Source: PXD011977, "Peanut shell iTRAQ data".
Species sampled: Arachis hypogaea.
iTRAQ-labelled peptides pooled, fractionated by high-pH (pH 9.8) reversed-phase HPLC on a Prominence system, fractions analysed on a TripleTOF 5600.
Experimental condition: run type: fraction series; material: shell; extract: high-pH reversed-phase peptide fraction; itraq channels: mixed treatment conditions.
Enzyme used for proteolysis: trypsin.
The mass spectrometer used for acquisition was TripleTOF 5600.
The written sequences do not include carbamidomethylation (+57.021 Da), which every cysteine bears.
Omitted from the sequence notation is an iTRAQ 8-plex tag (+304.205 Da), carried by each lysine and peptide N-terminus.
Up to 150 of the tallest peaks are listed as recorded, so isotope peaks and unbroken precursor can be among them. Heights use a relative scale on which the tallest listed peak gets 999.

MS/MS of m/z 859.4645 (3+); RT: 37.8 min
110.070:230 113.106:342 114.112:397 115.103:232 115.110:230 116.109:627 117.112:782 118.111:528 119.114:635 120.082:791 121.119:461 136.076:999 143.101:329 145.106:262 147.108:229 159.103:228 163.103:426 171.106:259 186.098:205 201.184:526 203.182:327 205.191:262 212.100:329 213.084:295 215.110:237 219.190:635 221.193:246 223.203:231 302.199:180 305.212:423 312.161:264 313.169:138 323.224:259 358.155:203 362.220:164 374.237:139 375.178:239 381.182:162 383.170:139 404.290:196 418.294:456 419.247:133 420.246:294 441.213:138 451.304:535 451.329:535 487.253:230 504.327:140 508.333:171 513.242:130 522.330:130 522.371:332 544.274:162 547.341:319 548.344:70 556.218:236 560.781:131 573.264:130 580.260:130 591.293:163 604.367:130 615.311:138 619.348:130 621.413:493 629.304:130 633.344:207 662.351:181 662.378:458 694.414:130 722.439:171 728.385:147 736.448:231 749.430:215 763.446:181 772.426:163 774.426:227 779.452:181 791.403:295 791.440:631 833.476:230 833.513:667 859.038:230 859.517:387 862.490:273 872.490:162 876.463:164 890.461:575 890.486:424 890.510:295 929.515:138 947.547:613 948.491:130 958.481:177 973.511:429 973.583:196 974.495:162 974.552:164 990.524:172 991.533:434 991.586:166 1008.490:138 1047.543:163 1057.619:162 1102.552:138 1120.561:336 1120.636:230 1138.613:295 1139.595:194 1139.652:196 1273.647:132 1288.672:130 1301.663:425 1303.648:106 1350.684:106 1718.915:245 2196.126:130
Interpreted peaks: reporter ion (113.106), reporter ion (114.112), reporter ion (115.103), reporter ion (115.110), reporter ion (116.109), reporter ion (117.112), reporter ion (118.111), reporter ion (119.114), reporter ion (121.119), imm. Y (136.076), intact tag (305.212), b1 (418.294), y1 (451.329), b2 (547.341), b2 13C (548.344), y3 (621.413), b3 (662.378), y4 (736.448), b4 (791.403), y5 (833.513), a5 (862.490), b5 (890.486), y6 (947.547), b6-H2O (973.511), b6 (991.533), b7-H2O (1120.561), b7 (1138.613), b8 (1301.663)
Best hit: LEDEVTFYQTVNPDVAK, 99%
Modifications: only the fixed ones
Backbone bonds with an ion: 13 of 16
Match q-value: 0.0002
Order not shown by the fragments: Q9-V11, V15-A16